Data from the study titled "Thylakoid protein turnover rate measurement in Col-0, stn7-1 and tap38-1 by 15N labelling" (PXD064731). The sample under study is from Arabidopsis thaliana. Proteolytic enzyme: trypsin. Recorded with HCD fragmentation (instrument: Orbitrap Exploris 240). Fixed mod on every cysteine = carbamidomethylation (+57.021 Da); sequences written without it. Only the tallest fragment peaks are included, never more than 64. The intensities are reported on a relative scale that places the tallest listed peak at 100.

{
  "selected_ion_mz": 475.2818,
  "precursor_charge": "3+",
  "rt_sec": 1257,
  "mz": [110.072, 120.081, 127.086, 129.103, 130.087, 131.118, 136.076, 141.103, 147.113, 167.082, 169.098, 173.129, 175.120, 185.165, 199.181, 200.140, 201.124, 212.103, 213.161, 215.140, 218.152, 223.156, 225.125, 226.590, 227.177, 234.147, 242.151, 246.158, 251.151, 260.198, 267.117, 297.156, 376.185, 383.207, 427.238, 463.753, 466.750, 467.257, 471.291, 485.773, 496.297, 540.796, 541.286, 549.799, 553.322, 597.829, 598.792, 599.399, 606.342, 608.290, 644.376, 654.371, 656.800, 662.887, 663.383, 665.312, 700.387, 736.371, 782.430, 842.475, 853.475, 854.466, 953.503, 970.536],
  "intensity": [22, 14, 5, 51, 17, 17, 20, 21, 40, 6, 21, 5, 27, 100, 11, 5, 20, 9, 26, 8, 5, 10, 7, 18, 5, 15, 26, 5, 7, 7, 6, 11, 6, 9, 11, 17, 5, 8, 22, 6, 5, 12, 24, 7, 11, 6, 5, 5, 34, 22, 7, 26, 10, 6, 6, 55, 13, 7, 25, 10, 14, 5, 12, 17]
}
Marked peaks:
- 129.103: y1-H2O+
- 130.087: y1-NH3+
- 147.113: y1+
- 185.165: a2+
- 213.161: b2+
- 260.198: y2+
- 471.291: y4+
- 485.773: y8++
- 540.796: y9-H2O++
- 541.286: y9-NH3++
- 549.799: y9++
- 597.829: y10-NH3++
- 606.342: y10++
- 654.371: y11-NH3++
- 662.887: y11++
- 663.383: y11++ isotope
- 842.475: y7+
- 953.503: y8-NH3+
- 970.536: y8+
Suggested sequence: VILQQNEKPNLK, high
Molecular formula: C63H110N18O19
Calculated mass: 1422.8195 Da
Precursor mass error: +2.9 ppm
Share of listed intensity explained: 43%
Bond coverage: 8 of 11
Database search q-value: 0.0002
Measured neutral mass: 1422.824 Da
Order not shown by the fragments: N6-K8, P9-N10